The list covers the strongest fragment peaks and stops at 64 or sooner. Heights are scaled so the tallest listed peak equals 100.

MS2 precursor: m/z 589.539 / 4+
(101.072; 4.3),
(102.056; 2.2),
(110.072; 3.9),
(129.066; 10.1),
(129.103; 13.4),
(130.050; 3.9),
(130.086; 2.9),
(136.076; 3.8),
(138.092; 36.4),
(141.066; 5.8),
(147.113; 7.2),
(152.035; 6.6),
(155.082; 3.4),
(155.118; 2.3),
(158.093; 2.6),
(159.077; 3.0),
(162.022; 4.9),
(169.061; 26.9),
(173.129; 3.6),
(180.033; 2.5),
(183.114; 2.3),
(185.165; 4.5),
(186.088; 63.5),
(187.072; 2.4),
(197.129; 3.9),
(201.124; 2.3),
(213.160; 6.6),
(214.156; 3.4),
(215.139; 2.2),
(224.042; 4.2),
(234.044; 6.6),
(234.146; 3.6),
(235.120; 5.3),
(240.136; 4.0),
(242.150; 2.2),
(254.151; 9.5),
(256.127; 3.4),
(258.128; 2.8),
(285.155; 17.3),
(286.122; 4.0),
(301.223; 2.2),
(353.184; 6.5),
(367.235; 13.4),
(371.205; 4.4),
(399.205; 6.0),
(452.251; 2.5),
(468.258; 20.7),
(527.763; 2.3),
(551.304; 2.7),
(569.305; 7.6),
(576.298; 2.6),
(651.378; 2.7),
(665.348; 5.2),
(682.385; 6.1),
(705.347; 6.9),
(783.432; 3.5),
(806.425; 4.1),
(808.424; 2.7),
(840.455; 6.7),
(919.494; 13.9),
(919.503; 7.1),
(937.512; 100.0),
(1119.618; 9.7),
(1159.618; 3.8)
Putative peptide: unassigned

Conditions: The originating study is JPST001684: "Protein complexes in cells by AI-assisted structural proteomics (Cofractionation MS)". This sample is of Bacillus subtilis subsp. subtilis str. 168 origin. Conditions of this sample: strain: 168. Proteolysis: trypsin. Which instrument? Q Exactive.